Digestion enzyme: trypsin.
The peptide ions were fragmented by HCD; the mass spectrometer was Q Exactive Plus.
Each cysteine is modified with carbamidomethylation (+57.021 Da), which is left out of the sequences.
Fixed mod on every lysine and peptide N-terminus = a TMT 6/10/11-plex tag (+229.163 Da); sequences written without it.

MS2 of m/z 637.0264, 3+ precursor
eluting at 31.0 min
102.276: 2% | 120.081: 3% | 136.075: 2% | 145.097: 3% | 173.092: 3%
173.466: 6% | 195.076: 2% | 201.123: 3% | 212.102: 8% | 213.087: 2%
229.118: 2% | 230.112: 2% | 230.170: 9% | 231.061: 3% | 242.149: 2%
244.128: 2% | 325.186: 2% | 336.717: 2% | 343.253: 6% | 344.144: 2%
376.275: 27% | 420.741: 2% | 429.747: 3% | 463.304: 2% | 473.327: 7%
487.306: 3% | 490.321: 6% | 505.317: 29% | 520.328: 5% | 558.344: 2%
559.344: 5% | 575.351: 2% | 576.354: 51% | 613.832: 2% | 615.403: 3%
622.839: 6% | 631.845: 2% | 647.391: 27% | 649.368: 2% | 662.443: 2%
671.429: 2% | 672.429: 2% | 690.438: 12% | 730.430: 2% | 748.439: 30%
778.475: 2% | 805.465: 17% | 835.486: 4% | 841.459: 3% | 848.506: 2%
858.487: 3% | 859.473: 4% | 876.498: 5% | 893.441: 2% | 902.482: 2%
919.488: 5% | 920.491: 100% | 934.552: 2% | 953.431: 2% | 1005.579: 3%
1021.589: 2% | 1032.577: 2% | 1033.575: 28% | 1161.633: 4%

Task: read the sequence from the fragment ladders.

The precursor has m/z 637.0264 and charge 3+, which gives a neutral mass of 1908.057 Da.

Beginning at water plus a proton (19.018), read the y ions from the C-terminus:
y1 376.275: +357.257 = K(+229.16)
y2 505.317: +129.042 = E
y3 576.354: +71.037 = A
y4 647.391: +71.037 = A
y5 748.439: +101.048 = T
y6 876.498: +128.059 = Q
How far from the last y ion to MH+? 1032.57 = an unassigned stretch

b series, N-terminal residue first, counted from a proton (1.007):
b1 343.253: +342.246 = L/I with the terminal +229.16
b2 490.321: +147.068 = F
b4 690.438: +200.117 = possibly L/I + S, or T + V (order not shown)
b5 805.465: +115.027 = D
b6 920.491: +115.026 = D
b7 1033.575: +113.084 = L/I
b8 1161.633: +128.058 = Q

What the steps support is LF{200.117}DDLQTAAEK; they leave the rest open. Each L may be isoleucine.

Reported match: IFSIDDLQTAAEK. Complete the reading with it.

- SI: calculated 200.116, observed 200.117
Whole peptide: calculated 1908.061 Da, measured 1908.057.

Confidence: 99%
Annotated peaks: 120.08: F immonium | 145.10: TA-CO internal | 173.09: TA internal | 201.12: SI internal | 212.10: QT-H2O internal | 229.12: ID internal | 230.11: QT internal | 230.17: tag ion | 231.06: DD internal | 242.15: LQ internal | 244.13: TAA internal | 343.25: b1 | 344.14: IDD internal | 376.28: y1 | 429.75: y6-H2O++ | 487.31: y2-H2O | 490.32: b2 | 505.32: y2 | 558.34: y3-H2O | 559.34: b3-H2O | 576.35: y3 | 647.39: y4 | 662.44: a4 | 672.43: b4-H2O | 690.44: b4 | 730.43: y5-H2O | 748.44: y5 | 805.47: b5 | 858.49: y6-H2O | 859.47: y6-NH3 | 876.50: y6 | 902.48: b6-H2O | 920.49: b6 | 1005.58: a7 | 1033.58: b7 | 1161.63: b8